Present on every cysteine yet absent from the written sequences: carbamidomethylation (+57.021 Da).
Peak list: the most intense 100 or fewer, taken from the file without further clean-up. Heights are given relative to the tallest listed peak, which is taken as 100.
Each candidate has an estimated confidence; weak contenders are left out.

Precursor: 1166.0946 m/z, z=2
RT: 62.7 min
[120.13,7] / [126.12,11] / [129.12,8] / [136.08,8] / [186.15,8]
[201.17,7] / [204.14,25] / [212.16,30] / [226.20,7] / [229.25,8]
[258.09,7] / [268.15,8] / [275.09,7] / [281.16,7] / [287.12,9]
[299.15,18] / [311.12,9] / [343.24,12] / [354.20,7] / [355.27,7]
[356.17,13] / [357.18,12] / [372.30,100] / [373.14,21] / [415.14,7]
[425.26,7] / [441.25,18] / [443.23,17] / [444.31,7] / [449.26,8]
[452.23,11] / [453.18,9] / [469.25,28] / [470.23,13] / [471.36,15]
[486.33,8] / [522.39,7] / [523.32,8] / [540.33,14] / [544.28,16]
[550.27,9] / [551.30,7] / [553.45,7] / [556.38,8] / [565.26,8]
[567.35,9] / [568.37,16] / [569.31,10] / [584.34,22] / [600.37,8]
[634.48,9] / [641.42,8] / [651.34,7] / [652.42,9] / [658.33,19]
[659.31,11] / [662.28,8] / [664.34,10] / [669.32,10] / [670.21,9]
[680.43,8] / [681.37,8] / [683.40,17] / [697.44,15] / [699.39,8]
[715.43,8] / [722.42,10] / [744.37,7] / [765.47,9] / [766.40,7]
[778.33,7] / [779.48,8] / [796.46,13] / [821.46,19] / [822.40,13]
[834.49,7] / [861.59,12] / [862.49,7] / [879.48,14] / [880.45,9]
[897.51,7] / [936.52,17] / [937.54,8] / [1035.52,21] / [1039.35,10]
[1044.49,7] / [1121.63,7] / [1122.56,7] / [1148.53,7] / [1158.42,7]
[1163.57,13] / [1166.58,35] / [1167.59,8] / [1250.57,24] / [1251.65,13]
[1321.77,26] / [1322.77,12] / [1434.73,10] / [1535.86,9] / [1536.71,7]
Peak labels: 129.12 y1-H2O; 136.08 imm Y; 186.15 y2-H2O; 201.17 a2; 204.14 y2; 229.25 b2; 258.09 y3-NH3; 275.09 y3; 354.20 y4-H2O; 355.27 y4-NH3; 372.30 y4; 373.14 y4 isotope; 425.26 y5-H2O; 443.23 y5; 444.31 y5 isotope; 544.28 y6; 556.38 a6; 567.35 b6-NH3; 584.34 b6; 641.42 y7-NH3; 658.33 y7; 659.31 y7 isotope; 669.32 a7; 680.43 b7-NH3; 697.44 b7; 778.33 b8-H2O; 779.48 b8-NH3; 796.46 b8; 821.46 y8; 822.40 y8 isotope; 879.48 b9-H2O; 897.51 b9; 936.52 y9; 937.54 y9 isotope; 1035.52 y10; 1163.57 y11; 1250.57 y12; 1251.65 y12 isotope; 1321.77 y13; 1322.77 y13 isotope; 1434.73 y14; 1535.86 y15; 1536.71 y15 isotope
Assignment: IDPNSGLVTLASQVDYNTAPAGK
Estimated confidence: 0.99
Modifications: none
Matched intensity: 50%
Protein: Uncharacterized protein (A0A913X7I8)
Position in protein: 413-435

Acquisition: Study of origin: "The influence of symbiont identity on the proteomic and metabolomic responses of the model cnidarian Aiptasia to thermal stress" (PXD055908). Sample source (organism): Exaiptasia diaphana. Sample details: material: host tissue fraction (symbionts removed). Proteins were subjected to digestion with trypsin. Tandem mass spectra were obtained on Orbitrap Fusion Lumos by means of HCD fragmentation. Fragment tolerance: 0.5 m/z.